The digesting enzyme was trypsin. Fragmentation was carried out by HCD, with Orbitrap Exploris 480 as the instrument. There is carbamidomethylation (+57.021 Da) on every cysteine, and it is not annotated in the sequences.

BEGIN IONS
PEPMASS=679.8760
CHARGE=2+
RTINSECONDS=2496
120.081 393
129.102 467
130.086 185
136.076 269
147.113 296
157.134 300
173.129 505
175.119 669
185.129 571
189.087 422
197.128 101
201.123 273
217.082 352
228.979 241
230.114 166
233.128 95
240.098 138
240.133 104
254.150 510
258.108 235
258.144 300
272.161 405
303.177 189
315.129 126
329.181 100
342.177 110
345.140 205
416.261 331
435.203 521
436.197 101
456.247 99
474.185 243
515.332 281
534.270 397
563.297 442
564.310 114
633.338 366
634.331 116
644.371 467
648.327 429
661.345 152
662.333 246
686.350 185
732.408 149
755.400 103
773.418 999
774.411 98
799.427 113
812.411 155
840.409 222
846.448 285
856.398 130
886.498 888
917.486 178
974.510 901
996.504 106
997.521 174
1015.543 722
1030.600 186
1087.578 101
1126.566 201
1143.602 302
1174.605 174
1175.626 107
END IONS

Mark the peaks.
147.113 (y1 +K); 435.203 (y3 +CQ); 534.270 (y4 +V); 633.338 (y5 +V); 732.408 (y6 +V); 846.448 (y7 +N); 917.486 (y8 +A); 974.510 (y9 +G); 185.129 (b2 +LA); 272.161 (b3 +S); 129.102 (y1-H2O); 130.086 (y1-NH3); 258.144 (y2-NH3); 254.150 (b3-H2O); 157.134 (a2); 329.181 (int ASIG); 342.177 (int GANV)

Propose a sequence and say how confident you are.
LASIGANVVVCQK
Confidence: firm
Next best: -

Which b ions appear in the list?
b2 and b3.

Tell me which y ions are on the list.
y1, y3, y4, y5, y6, y7, y8 and y9.